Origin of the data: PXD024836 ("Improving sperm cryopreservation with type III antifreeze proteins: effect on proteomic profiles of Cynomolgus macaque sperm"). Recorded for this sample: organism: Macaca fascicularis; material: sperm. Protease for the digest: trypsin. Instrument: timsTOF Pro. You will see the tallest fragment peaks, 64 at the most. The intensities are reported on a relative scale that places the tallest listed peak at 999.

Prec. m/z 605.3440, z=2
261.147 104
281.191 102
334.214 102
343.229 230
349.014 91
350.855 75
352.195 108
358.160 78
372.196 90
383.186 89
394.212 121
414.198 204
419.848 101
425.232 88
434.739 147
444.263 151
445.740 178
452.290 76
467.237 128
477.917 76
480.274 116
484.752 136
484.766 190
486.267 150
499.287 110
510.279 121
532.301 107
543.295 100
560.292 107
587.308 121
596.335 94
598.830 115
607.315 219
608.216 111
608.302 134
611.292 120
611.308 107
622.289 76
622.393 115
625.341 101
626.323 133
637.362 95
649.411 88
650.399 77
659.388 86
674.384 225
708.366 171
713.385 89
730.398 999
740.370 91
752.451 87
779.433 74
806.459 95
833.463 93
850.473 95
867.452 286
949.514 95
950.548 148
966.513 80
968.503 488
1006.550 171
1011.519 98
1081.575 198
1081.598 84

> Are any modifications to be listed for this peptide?
No, there is none to report.

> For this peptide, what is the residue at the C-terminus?
Lysine (K).

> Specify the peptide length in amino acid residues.
The peptide has 12 residues.

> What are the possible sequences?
{"KITHGIEAVGGK": 0.99}

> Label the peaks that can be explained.
b3 343.229 | ITH internal 352.195 | y9-H2O 2+ 425.232 | y10 2+ 484.766 | b11 2+ 532.301 | y6 560.292 | prec-H2O 2+ 596.335 | a6 622.393 | b6 650.399 | y8-NH3 713.385 | y8 730.398 | b7 779.433 | b8-NH3 833.463 | b8 850.473 | y9 867.452 | y10 968.503 | b10 1006.550 | y11 1081.598